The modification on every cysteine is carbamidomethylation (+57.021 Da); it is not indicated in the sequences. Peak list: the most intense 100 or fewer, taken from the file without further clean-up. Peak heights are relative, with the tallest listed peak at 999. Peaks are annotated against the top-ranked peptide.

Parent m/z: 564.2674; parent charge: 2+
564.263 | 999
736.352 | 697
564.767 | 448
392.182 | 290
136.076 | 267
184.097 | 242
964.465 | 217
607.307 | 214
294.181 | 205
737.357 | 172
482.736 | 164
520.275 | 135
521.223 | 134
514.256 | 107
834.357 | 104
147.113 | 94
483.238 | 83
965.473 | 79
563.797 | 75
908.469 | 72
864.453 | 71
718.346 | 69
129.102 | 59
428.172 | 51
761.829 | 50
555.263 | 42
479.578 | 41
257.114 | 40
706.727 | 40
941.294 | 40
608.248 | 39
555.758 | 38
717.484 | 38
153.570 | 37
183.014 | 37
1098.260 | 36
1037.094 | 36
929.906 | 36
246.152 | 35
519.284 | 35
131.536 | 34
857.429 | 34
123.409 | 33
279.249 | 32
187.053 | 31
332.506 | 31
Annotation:
y(1) +K: 147.113
y(2) +F: 294.181
y(4) +PE: 520.275
y(5) +S: 607.307
y(6) +E: 736.352
y(7) +K(succ): 964.465
y(7) 2+: 482.736
b(2) +YK(succ): 392.182
b(3) +E: 521.223
b(4) +S: 608.248
b(6) +PE: 834.357
y(1)-H2O: 129.102
y(6)-H2O: 718.346
prec-H2O 2+: 555.263
prec-NH3 2+: 555.758
prec 2+: 564.263
imm Y: 136.076
y(7) 2+ isotope: 483.238
prec 2+ isotope: 564.767
y(6) isotope: 737.357
y(7) isotope: 965.473
Match: YK(succ)ESPEFK (firm)
Modifications: succinylation on K2; Formula: C52H74N10O18; Theoretical neutral mass: 1126.5183 Da; Precursor error: +1.8 ppm; Bond coverage: 6 of 7; From protein: Heme A synthase COX15 (COX15, P40086); Taxon: Saccharomyces cerevisiae

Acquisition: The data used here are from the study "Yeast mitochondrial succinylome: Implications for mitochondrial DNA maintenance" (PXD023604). Organism: Saccharomyces cerevisiae. The study maps lysine succinylation of proteins in purified mitochondria of Saccharomyces cerevisiae. Mitoplasts from wild type and an LSC1 deletion strain (succinyl-CoA ligase subunit) were analysed in biological triplicates, with anti-succinyllysine enrichment and a protein background aliquot. Sample conditions: material: mitochondria (mitoplasts); genotype: wild type; extract: anti-succinyllysine enrichment. Proteins were subjected to digestion with trypsin. The measurements used LTQ Orbitrap Elite as the mass spectrometer and HCD for fragmentation.